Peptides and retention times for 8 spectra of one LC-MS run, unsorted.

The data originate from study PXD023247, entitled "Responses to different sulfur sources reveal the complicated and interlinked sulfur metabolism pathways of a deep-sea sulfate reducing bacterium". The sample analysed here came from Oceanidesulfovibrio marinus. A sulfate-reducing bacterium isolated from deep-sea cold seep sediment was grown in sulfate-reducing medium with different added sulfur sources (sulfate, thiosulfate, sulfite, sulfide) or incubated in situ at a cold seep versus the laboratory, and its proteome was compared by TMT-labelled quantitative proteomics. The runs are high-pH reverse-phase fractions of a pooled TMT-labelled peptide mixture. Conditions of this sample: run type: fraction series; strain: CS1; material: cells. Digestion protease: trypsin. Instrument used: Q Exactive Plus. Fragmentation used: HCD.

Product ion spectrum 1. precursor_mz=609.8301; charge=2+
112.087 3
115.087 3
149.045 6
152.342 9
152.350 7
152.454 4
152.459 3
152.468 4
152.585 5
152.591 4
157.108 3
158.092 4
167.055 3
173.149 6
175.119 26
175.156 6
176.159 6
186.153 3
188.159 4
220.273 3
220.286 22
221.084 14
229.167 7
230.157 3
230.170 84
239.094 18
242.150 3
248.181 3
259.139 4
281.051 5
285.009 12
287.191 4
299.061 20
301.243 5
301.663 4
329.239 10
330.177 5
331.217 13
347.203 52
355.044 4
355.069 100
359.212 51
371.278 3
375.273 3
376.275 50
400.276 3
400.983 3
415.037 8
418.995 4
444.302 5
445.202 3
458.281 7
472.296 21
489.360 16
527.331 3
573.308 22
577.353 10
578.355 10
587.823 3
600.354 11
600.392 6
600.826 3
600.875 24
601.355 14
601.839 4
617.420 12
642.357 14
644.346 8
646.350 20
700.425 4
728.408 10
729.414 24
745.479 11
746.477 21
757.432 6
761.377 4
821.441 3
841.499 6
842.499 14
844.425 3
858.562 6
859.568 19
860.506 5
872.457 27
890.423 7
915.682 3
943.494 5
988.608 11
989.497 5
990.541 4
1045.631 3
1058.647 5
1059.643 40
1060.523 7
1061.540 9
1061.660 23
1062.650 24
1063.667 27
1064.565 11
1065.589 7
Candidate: [+229.1629]-VEDALN[+0.9840]ATR (99%)
Peak assignments:
intact tag 230.170
y3 347.203
b6 872.457
y1 175.119
b3 573.308
y6 646.350
b1 329.239
b4 644.346
y8 890.423
b2 458.281
b5 757.432
b7 943.494
y3-NH3 330.177
a1 301.243
y7 761.377
y1-NH3 158.092
y2-NH3 259.139
parent-H2O²⁺ 600.826
Imm-R-NH3 112.087
y4-NH3 445.202
y1-H2O 157.108
RT: 24.2 min

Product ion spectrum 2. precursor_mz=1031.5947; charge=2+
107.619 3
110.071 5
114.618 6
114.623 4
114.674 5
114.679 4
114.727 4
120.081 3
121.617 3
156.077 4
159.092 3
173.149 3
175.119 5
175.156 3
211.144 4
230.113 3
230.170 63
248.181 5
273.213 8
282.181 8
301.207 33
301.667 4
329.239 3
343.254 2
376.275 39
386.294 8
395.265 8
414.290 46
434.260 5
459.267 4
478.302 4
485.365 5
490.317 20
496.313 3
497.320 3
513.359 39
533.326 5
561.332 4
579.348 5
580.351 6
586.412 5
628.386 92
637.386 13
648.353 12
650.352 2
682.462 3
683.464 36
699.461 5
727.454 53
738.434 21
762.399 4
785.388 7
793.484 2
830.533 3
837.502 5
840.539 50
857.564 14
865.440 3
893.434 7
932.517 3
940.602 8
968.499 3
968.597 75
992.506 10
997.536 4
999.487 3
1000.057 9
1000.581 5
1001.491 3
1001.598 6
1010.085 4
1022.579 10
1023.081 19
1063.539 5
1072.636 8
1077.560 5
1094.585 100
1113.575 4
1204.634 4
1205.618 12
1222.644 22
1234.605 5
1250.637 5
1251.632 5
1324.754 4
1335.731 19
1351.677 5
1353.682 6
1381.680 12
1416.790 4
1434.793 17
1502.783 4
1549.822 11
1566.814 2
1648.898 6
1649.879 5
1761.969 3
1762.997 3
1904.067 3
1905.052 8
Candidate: [+229.1629]-ALVDVLQPC[+57.0215]VTFNK[+229.1629] (99%)
Peak assignments:
y7 1094.585
b4 628.386
b7 968.597
intact tag 230.170
b5 727.454
b6 840.539
b2 414.290
y1 376.275
b3 513.359
b1 301.207
y8 1222.644
y4 738.434
y2 490.317
parent-NH3²⁺ 1023.081
y9 1335.731
y10 1434.793
y3 637.386
y8-NH3 1205.618
y11 1549.822
parent-H2O²⁺ 1022.579
a2 386.294
a7 940.602
a1 273.213
y12 1648.898
y5 837.502
a5 699.461
a3 485.365
y7-NH3 1077.560
y6 997.536
y10-H2O 1416.790
y8-H2O 1204.634
b10 1324.754
Imm-F 120.081
y13 1761.969
RT: 52.7 min

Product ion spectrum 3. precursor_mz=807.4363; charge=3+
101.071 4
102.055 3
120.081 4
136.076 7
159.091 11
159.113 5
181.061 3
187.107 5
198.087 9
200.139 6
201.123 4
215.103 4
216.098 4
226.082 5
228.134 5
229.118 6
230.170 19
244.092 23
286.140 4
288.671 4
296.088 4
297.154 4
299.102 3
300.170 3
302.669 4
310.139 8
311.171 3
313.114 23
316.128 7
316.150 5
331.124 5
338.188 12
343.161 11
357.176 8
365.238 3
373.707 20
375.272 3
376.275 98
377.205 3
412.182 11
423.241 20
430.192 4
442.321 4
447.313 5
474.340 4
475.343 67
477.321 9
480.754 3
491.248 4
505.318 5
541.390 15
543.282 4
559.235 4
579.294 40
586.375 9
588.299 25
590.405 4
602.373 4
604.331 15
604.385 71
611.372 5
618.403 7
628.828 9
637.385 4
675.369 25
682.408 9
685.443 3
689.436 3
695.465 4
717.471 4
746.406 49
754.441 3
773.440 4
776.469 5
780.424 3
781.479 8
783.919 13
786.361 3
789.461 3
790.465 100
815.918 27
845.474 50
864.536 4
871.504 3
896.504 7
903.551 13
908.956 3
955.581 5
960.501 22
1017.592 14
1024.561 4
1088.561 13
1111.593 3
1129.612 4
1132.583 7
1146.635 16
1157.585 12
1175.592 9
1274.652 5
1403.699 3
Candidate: [+229.1629]-M[+15.9949]NIAAVDQSVENLWEVK[+229.1629] (99%)
Peak assignments:
y4 790.465
y1 376.275
y3 604.385
y2 475.343
b6 845.474
b5 746.406
b4 675.369
internal DQS-H2O 313.114
internal DQ 244.092
b7 960.501
intact tag 230.170
y7 1146.635
b3 604.331
y6 1017.592
y5 903.551
b8 1088.561
b9-H2O 1157.585
Imm-W 159.091
internal VDQ 343.161
b9 1175.592
y3-H2O 586.375
b5-CH4SO 682.408
internal QS-H2O 198.087
internal ENL 357.176
b6-CH4SO 781.479
b7-CH4SO 896.504
internal WE 316.128
internal VE 229.118
internal NI-CO 200.139
internal SV 187.107
internal NI 228.134
b4-CH4SO 611.372
b10 1274.652
internal DQS 331.124
internal SV-CO 159.113
internal SVE 316.150
y7-NH3 1129.612
b8-CH4SO 1024.561
Imm-Q 101.071
internal VD 215.103
internal QS 216.098
internal VDQS 430.192
internal AVD 286.140
y4-NH3 773.440
internal VE-CO 201.123
b2 491.248
internal LW 300.170
b9-CH4SO 1111.593
b11 1403.699
Imm-E 102.055
b1 377.205
RT: 51.7 min

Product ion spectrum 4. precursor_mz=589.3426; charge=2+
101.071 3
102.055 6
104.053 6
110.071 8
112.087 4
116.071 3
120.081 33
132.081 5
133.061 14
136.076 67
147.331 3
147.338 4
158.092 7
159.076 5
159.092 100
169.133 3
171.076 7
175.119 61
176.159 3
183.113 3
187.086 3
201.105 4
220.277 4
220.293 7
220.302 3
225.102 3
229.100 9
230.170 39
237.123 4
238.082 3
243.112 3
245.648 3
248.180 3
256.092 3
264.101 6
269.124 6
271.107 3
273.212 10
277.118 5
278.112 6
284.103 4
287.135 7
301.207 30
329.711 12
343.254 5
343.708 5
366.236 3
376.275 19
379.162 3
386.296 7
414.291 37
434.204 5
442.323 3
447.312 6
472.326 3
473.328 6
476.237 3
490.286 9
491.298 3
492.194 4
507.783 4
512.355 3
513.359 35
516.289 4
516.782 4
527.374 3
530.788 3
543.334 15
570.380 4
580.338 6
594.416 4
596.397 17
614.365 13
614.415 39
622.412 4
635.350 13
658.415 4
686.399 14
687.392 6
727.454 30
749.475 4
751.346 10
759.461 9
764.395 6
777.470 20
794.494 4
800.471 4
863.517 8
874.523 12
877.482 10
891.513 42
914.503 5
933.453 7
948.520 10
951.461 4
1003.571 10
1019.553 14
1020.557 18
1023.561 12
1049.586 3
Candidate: [+229.1629]-AIEALFQ[+0.9840]R (99%)
Peak assignments:
y1 175.119
intact tag 230.170
b2 414.291
Imm-F 120.081
b5 727.454
b1 301.207
b3 543.334
y5 635.350
b4 614.365
b6 874.523
y7 877.482
b7 1003.571
a1 273.212
y1-NH3 158.092
y2-NH3 287.135
a2 386.296
Imm-E 102.055
parent-H2O²⁺ 580.338
y6 764.395
y3-NH3 434.204
Imm-R-NH3 112.087
RT: 43.6 min

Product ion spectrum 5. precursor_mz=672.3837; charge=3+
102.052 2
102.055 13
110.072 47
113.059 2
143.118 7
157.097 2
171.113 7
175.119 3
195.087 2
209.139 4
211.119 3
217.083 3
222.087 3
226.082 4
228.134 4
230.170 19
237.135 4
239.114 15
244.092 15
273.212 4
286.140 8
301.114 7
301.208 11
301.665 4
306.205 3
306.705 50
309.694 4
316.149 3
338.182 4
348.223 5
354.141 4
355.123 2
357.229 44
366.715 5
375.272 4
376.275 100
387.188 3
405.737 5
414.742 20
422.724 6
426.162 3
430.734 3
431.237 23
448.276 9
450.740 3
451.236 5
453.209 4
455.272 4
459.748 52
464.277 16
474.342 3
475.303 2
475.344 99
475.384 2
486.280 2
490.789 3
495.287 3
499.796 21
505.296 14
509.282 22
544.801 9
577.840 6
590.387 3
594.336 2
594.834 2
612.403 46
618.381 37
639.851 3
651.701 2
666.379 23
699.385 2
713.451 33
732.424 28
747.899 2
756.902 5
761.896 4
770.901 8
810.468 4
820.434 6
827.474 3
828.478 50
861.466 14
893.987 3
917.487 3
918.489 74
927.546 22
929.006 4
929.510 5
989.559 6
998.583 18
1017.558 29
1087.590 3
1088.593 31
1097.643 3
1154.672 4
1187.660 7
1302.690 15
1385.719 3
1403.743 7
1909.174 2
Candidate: [+229.1629]-AFGINEGVAVDTHVK[+229.1629] (99%)
Peak assignments:
y1 376.275
y2 475.344
b7 918.489
y3²⁺ 306.705
y5 828.478
Imm-H 110.072
y3 612.403
y4²⁺ 357.229
b4 618.381
y4 713.451
b9 1088.593
b8 1017.558
b5 732.424
parent-H2O³⁺ 666.379
y6 927.546
y7²⁺ 499.796
y5²⁺ 414.742
intact tag 230.170
y7 998.583
y6²⁺ 464.277
internal TH 239.114
internal NE 244.092
b11 1302.690
b6 861.466
b3 505.296
Imm-E 102.055
b1 301.208
b2 448.276
b13²⁺ 770.901
internal EGV 286.140
internal GI 171.113
b12 1403.743
internal NEG 301.114
b10 1187.660
internal GI-CO 143.118
a8 989.559
b14²⁺ 820.434
y9²⁺ 577.840
y5-H2O²⁺ 405.737
y4-H2O²⁺ 348.223
internal THV 338.182
y9 1154.672
b13-H2O²⁺ 761.896
internal DTH 354.141
internal NE-H2O 226.082
internal HV-CO 209.139
y6-H2O²⁺ 455.272
y5-H2O 810.468
internal HV 237.135
internal VDTH 453.209
internal IN 228.134
a1 273.212
internal TH-CO 211.119
b12-H2O 1385.719
internal AVDT 387.188
internal DT 217.083
y7-H2O²⁺ 490.789
y8 1097.643
a4 590.387
internal VDT 316.149
y11²⁺ 699.385
internal GV 157.097
RT: 35.8 min

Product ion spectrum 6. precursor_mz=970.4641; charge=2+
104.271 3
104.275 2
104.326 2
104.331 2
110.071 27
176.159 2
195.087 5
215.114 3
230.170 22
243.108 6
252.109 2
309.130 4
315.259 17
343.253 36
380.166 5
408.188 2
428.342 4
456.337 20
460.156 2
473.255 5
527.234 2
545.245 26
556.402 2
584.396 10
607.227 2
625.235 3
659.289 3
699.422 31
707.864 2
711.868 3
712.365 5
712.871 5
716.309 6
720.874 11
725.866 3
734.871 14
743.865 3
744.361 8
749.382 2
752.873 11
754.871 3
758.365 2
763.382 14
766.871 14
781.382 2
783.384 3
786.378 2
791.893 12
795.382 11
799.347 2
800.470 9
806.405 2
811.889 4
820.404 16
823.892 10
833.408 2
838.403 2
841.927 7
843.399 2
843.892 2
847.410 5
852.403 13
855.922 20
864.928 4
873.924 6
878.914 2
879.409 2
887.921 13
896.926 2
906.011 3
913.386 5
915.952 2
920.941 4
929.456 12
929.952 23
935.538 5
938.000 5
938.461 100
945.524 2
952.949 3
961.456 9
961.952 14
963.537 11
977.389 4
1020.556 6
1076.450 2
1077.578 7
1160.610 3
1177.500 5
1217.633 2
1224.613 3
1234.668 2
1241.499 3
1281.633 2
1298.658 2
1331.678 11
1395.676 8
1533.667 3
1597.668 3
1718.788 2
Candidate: [+229.1629]-IIQDTYGGM[+15.9949]GNHGGGAF (99%)
Peak assignments:
parent-CH4SO²⁺ 938.461
b1 343.253
b4 699.422
Imm-H 110.071
y6 545.245
intact tag 230.170
b2 456.337
a1 315.259
parent-NH3²⁺ 961.952
b12²⁺ 766.871
b15²⁺ 852.403
b16²⁺ 887.921
b13²⁺ 795.382
b6 963.537
b11-CH4SO 1331.678
b14²⁺ 823.892
b3 584.396
parent-H2O²⁺ 961.456
b5 800.470
b11 1395.676
b8 1077.578
y8 716.309
b7 1020.556
internal GGGA 243.108
y13-CH4SO 1177.500
y11-CH4SO 913.386
internal HG 195.087
a6 935.538
y11 977.389
a2 428.342
internal GNH 309.130
y13 1241.499
y16-CH4SO 1533.667
b9 1224.613
y7 659.289
y16 1597.668
b9-CH4SO 1160.610
b16-NH3²⁺ 879.409
internal NH 252.109
y5 408.188
b15-NH3²⁺ 843.892
b6-H2O 945.524
y9-CH4SO 799.347
b10-CH4SO 1217.633
y12-CH4SO 1076.450
b13-H2O²⁺ 786.378
b16-H2O²⁺ 878.914
b10 1281.633
b15-H2O²⁺ 843.399
a3 556.402
b12-NH3²⁺ 758.365
RT: 33.9 min

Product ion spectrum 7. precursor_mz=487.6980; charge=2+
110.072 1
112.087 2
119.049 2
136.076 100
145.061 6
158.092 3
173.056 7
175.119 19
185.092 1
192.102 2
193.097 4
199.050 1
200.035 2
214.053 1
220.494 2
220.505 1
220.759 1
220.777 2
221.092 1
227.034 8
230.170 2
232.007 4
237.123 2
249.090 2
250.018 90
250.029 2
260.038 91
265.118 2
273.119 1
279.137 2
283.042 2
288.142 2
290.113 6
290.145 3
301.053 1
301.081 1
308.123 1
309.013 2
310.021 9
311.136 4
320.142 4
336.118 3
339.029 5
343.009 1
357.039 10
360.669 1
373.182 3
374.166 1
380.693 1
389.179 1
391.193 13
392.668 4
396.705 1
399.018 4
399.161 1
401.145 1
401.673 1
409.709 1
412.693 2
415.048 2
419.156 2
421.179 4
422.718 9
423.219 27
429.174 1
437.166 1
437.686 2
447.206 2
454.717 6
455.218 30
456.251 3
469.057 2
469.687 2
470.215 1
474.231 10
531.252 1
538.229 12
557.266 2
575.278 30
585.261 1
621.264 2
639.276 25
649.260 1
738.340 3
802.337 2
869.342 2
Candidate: DGYTM[+15.9949]TDR (99%)
Peak assignments:
Imm-Y 136.076
y5-CH4SO 575.278
y5 639.276
y1 175.119
y3 391.193
y4 538.229
y4-CH4SO 474.231
b2 173.056
a2 145.061
y5²⁺ 320.142
y6-H2O²⁺ 392.668
y5-H2O²⁺ 311.136
y7-H2O²⁺ 421.179
y6-CH4SO 738.340
b3 336.118
y1-NH3 158.092
y2 290.145
y3-H2O 373.182
b4-H2O 419.156
y6 802.337
y5-CH4SO²⁺ 288.142
y5-H2O 621.264
Imm-R-NH3 112.087
y6²⁺ 401.673
b4 437.166
a3 308.123
y3-NH3 374.166
y2-NH3 273.119
RT: 5.2 min

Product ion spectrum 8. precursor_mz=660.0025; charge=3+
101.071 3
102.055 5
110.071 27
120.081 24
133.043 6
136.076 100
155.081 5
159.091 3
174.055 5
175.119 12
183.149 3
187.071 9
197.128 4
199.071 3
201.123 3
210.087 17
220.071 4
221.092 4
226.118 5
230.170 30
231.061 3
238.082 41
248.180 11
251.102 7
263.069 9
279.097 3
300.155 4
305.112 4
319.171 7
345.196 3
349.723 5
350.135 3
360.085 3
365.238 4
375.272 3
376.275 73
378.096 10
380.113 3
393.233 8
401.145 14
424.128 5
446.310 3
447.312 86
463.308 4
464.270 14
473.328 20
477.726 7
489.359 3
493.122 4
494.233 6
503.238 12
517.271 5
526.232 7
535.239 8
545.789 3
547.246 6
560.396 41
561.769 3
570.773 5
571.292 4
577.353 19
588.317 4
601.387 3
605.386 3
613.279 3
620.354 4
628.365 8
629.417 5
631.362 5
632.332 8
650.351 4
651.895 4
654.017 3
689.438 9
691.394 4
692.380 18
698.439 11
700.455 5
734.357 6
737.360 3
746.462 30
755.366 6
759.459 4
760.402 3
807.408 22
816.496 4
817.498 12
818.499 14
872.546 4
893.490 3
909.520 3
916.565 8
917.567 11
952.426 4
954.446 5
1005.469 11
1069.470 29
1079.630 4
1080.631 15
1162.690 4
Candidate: [+229.1629]-YALDDM[+15.9949]DYGELAK[+229.1629] (99%)
Peak assignments:
Imm-Y 136.076
y2 447.312
y1 376.275
y3 560.396
intact tag 230.170
y5 746.462
b7 1069.470
b5 807.408
b3 577.353
b4 692.380
b2 464.270
b7-CH4SO 1005.469
internal DDM[+15.9949] 378.096
internal GE 187.071
internal DM[+15.9949] 263.069
y4 689.438
b1 393.233
internal DY-CO 251.102
Imm-E 102.055
b6 954.446
internal DDM[+15.9949]D 493.122
internal YG 221.092
a1 365.238
internal ALD 300.155
y6 909.520
internal YGE 350.135
internal DY 279.097
internal DD 231.061
RT: 37.9 min